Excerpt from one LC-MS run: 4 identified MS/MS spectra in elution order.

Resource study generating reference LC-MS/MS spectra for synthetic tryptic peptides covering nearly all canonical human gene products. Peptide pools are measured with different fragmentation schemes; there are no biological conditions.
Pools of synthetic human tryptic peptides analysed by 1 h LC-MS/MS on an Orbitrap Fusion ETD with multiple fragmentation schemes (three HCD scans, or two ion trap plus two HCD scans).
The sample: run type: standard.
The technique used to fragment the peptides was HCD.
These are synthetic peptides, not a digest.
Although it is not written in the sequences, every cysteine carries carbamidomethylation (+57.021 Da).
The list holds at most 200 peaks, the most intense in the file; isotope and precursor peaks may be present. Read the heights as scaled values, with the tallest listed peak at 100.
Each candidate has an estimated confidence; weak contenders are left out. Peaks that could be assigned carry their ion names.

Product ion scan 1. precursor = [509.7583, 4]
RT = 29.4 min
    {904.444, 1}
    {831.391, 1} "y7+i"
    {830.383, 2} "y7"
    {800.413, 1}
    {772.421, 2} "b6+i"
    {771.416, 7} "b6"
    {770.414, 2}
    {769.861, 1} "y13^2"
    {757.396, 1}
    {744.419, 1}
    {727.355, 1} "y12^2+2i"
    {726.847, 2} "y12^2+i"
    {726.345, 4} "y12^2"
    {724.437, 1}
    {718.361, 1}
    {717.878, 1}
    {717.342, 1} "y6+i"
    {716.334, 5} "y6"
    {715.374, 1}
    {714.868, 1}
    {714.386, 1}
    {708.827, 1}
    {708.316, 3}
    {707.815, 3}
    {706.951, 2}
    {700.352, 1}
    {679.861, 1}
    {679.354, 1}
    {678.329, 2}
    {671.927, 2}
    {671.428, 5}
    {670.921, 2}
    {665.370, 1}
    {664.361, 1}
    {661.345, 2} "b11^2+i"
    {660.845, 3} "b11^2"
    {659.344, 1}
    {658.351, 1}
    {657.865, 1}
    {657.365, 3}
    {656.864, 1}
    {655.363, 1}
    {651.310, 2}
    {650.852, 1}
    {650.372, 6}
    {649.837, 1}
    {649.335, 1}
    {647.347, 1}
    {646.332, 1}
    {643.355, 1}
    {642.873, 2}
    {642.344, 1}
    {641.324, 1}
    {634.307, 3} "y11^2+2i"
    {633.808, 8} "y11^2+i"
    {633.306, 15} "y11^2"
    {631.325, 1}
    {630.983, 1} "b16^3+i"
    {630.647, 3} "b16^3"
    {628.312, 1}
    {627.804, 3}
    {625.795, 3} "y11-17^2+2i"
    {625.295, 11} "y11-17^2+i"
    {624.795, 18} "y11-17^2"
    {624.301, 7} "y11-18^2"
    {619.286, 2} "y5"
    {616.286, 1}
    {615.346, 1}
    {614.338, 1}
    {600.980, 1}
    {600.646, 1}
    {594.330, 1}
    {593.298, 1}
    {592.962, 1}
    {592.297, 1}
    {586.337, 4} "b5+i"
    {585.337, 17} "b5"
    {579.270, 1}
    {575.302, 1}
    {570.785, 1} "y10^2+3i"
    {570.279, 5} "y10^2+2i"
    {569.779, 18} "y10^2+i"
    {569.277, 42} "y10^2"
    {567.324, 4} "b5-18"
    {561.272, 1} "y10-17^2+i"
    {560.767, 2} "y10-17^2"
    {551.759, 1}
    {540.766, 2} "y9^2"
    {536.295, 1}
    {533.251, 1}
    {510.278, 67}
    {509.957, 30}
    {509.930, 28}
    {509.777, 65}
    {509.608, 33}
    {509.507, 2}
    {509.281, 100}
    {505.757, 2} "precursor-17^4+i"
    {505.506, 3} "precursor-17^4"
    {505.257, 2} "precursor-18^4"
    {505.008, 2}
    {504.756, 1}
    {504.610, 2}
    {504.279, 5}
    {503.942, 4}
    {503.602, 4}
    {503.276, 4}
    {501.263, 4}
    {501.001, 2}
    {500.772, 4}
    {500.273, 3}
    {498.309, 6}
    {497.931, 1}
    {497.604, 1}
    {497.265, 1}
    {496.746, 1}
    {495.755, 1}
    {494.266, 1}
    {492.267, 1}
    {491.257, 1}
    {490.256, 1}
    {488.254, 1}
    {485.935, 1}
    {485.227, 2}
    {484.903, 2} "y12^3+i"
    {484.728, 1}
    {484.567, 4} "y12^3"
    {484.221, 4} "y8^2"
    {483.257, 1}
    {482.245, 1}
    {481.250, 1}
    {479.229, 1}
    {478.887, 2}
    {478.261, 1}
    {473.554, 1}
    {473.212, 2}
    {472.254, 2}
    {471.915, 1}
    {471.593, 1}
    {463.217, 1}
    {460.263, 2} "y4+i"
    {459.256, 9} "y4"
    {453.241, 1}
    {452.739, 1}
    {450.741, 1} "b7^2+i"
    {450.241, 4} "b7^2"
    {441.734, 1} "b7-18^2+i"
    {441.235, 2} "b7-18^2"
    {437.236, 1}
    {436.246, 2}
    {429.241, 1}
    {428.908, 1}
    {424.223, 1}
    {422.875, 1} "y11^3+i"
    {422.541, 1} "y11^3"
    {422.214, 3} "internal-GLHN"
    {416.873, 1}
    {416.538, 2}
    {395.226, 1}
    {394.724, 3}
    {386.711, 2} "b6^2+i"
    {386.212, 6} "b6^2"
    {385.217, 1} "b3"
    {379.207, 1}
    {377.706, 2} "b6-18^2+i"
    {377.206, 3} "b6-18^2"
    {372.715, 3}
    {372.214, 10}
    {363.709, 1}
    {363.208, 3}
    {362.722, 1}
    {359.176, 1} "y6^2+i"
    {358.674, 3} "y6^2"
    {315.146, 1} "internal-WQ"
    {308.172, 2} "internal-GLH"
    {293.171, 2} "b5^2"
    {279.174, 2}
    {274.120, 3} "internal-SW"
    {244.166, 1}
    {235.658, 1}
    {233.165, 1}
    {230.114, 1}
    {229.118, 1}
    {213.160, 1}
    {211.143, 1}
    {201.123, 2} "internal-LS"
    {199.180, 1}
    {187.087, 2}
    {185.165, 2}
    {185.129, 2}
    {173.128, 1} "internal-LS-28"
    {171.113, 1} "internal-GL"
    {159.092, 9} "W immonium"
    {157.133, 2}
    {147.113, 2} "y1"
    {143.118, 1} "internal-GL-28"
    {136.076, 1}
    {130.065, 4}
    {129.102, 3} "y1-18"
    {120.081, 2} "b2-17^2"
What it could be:
  VRELSWQGLHNPCPQSK (99%)
Modified residues: only the fixed ones; Theoretical neutral mass: 2035.0058 Da; Precursor error: -0.8 ppm; Share of listed intensity explained: 35%; Stretches of unproven order: V1-E3, P14-S16

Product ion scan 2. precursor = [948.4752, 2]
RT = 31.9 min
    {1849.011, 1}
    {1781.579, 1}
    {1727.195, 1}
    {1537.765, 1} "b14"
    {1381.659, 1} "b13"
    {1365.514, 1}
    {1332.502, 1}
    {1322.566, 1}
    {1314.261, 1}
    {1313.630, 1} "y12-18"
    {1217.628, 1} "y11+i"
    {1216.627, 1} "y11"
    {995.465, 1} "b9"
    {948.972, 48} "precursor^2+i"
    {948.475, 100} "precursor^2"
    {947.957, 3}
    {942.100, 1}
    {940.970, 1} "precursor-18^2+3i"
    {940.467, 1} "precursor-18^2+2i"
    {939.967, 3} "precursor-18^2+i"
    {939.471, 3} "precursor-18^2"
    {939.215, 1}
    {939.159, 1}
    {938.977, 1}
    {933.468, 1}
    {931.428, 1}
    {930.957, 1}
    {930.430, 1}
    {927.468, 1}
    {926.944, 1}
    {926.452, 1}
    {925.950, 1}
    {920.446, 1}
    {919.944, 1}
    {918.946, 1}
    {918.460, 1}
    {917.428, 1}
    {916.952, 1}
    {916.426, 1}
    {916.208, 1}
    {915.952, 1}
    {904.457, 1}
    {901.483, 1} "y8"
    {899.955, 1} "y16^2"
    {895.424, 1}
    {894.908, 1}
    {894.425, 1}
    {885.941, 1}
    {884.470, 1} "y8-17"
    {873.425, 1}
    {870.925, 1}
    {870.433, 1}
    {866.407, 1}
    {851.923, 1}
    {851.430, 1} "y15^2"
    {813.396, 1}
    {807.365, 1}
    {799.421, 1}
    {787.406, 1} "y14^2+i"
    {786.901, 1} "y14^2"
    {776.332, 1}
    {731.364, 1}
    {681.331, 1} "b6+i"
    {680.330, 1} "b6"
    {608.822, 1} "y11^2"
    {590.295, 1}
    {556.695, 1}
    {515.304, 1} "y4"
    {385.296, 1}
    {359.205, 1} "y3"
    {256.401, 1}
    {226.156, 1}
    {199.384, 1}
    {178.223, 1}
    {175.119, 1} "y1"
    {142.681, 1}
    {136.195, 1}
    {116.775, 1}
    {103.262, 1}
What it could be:
  PPELQDSVEGLSERPSR (99%)
Modified residues: none; Theoretical neutral mass: 1894.9385 Da; Precursor error: -1.4 ppm; Share of listed intensity explained: 94%; Stretches of unproven order: L4-D6, S7-E9, G10-E13, P15-S16

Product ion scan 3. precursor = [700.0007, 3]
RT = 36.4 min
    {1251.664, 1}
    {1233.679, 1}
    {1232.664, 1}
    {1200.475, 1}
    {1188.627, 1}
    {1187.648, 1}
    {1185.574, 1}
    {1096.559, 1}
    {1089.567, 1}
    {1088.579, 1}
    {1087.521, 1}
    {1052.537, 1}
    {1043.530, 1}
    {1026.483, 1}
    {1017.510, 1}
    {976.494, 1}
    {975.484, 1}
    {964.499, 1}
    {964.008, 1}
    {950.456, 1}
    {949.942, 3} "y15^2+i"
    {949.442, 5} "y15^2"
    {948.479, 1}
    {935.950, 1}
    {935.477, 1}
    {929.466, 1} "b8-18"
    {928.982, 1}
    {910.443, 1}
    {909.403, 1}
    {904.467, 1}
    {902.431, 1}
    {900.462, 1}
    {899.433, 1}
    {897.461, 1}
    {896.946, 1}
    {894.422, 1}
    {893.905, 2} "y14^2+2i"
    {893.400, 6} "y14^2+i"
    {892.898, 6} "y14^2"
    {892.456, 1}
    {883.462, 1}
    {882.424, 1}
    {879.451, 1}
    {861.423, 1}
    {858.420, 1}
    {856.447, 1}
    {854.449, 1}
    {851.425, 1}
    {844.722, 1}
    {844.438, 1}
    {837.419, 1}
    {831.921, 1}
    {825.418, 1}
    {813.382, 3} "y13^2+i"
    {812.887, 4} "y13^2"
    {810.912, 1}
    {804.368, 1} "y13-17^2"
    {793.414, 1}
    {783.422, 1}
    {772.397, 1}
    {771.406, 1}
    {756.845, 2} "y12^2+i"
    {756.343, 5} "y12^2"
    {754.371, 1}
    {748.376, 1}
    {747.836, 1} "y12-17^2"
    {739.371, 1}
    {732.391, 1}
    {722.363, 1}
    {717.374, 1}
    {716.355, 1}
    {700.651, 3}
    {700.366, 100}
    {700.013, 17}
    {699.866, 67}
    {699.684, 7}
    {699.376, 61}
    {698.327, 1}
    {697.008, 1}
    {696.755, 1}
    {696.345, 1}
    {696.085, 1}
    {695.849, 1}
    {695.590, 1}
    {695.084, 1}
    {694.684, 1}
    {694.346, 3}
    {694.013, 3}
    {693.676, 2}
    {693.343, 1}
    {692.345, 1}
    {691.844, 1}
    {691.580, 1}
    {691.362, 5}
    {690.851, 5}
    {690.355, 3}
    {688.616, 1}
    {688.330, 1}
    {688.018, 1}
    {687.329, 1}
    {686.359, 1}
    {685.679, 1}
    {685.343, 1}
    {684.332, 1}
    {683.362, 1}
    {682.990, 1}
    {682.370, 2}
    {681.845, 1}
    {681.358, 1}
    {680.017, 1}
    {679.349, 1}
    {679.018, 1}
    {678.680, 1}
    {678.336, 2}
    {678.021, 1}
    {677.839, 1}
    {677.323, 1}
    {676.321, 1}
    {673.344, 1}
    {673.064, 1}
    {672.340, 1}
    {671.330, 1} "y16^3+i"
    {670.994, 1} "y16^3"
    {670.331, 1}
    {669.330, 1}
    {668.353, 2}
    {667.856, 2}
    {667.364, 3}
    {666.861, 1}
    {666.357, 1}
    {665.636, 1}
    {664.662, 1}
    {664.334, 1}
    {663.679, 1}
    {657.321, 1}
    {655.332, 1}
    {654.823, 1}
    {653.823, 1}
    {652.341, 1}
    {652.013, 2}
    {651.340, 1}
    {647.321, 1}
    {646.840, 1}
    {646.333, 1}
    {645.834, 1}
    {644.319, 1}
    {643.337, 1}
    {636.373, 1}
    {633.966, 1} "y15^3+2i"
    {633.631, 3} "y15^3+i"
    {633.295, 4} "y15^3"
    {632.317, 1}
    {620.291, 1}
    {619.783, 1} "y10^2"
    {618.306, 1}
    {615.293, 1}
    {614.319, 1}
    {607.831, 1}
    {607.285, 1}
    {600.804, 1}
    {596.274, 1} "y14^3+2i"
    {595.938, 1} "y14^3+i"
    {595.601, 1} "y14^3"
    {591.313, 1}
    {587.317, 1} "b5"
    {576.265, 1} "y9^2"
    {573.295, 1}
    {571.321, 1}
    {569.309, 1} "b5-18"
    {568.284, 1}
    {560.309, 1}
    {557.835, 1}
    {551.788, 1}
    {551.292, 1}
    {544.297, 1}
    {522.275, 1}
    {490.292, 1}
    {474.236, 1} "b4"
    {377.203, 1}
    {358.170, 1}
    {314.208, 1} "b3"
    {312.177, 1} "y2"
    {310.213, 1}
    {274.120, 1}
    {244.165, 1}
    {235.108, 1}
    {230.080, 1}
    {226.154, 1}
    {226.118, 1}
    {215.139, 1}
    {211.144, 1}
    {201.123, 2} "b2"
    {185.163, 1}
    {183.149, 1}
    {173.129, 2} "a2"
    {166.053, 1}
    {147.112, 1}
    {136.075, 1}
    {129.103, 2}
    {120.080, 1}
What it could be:
  SLLCLLCSSSQEHRDHR (90%)
Modified residues: only the fixed ones; Theoretical neutral mass: 2096.9844 Da; Precursor error: -2.0 ppm; Share of listed intensity explained: 14%; Stretches of unproven order: L6-C7, S9-D15, H16-R17

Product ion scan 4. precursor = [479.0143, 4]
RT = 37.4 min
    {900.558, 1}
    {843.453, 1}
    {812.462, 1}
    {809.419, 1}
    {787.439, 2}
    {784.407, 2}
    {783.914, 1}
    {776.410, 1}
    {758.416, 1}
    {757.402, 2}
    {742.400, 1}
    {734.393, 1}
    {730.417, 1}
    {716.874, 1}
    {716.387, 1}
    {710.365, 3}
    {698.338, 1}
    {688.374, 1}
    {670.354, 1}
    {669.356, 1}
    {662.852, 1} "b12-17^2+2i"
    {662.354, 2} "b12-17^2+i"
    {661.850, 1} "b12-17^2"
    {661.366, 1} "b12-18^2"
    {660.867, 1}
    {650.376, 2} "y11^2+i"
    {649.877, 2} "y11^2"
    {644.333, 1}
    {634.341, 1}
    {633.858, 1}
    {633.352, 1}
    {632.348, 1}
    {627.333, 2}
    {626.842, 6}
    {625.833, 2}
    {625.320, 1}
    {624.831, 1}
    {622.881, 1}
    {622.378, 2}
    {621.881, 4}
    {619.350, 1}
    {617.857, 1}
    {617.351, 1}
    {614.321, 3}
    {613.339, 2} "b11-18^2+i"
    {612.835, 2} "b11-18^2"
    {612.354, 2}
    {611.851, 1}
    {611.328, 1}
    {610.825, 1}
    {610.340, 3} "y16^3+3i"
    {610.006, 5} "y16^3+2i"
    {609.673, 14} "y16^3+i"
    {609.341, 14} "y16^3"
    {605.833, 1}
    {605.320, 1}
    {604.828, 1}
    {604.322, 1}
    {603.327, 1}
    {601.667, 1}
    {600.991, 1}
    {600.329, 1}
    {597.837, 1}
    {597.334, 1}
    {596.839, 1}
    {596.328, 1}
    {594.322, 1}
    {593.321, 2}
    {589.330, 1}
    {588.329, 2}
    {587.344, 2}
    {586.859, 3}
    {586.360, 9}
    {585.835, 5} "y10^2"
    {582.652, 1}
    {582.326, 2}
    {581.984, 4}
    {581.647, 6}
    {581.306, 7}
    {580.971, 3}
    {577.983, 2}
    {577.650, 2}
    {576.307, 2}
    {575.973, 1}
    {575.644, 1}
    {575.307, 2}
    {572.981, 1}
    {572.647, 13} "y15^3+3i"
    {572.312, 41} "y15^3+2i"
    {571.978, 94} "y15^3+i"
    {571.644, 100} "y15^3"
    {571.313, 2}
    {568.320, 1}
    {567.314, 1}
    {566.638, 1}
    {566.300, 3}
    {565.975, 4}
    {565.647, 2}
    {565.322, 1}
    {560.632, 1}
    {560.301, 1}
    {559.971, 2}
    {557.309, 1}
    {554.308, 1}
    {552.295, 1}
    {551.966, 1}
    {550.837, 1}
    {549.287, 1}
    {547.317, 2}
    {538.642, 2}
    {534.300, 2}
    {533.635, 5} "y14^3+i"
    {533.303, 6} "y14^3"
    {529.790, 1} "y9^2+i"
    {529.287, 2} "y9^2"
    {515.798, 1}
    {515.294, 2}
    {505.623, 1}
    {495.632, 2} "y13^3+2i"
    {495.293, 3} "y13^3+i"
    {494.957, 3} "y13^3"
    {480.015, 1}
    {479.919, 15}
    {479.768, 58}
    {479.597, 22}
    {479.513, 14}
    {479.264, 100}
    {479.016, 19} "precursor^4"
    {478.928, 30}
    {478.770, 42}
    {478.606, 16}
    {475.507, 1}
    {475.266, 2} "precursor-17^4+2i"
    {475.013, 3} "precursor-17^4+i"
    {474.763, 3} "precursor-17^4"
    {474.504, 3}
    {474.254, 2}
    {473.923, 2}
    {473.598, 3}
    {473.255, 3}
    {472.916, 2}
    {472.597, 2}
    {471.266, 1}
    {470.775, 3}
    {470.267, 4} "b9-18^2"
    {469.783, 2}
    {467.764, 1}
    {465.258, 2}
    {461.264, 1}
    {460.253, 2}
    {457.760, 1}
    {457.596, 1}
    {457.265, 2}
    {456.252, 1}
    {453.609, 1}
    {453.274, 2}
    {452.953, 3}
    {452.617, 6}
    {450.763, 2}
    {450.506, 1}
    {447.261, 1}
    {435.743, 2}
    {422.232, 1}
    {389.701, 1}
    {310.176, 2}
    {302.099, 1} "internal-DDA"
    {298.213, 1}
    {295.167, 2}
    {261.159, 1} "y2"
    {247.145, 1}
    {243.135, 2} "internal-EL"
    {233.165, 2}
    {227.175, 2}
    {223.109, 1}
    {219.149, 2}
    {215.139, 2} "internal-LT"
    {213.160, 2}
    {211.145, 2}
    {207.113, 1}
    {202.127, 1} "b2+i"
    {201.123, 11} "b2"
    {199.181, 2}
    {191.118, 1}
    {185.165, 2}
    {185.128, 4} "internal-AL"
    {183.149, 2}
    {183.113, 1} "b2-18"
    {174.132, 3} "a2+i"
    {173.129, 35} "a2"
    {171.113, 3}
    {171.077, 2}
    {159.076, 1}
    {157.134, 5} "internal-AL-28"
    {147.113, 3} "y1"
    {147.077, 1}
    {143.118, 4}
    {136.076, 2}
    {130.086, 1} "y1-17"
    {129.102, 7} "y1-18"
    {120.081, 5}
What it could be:
  SLDDALKLTERPELANK (98%)
Modified residues: none; Theoretical neutral mass: 1912.0266 Da; Precursor error: +0.8 ppm; Share of listed intensity explained: 43%; Stretches of unproven order: A5-L6, T9-A15